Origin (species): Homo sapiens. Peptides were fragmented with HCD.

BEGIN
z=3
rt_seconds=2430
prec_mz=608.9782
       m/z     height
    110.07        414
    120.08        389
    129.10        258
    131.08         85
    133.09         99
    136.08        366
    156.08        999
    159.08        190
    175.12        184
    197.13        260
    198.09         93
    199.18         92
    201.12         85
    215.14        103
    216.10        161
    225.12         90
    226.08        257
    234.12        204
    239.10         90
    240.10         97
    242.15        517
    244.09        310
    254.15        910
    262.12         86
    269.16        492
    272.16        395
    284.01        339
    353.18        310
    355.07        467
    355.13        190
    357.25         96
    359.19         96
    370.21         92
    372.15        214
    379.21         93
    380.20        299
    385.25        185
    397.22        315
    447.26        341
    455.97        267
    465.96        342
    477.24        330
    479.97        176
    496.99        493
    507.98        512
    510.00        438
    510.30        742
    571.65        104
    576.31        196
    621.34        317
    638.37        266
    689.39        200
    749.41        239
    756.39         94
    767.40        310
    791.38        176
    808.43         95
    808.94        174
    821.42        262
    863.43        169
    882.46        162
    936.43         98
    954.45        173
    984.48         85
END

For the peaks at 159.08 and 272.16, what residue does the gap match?
The difference is 113.08, which corresponds to leucine or isoleucine (L/I), residue mass 113.08.

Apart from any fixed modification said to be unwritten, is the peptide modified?
No modifications to list.

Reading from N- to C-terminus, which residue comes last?
Histidine, H.

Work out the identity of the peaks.
156.08 y(1) +H, 269.16 y(2) +I, 397.22 y(3) +Q, 510.30 y(4) +L, 638.37 y(5) +Q, 767.40 y(6) +E, 159.08 b(2) +AS, 272.16 b(3) +L, 385.25 b(4) +L, 756.39 b(7) +QNE, 379.21 y(3)-H2O, 380.20 y(3)-NH3, 621.34 y(5)-NH3, 254.15 b(3)-H2O, 131.08 a(2), 357.25 a(4), 370.21 int. QLQ, 372.15 int. QNE, 110.07 immonium H

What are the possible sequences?
ASLLQNESTNEQLQIH (confidence 99%)

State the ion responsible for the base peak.
mz=156.08; ion=y(1); description=the last residue (H), charge 1+

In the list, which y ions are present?
y1, y2, y3, y4, y5 and y6.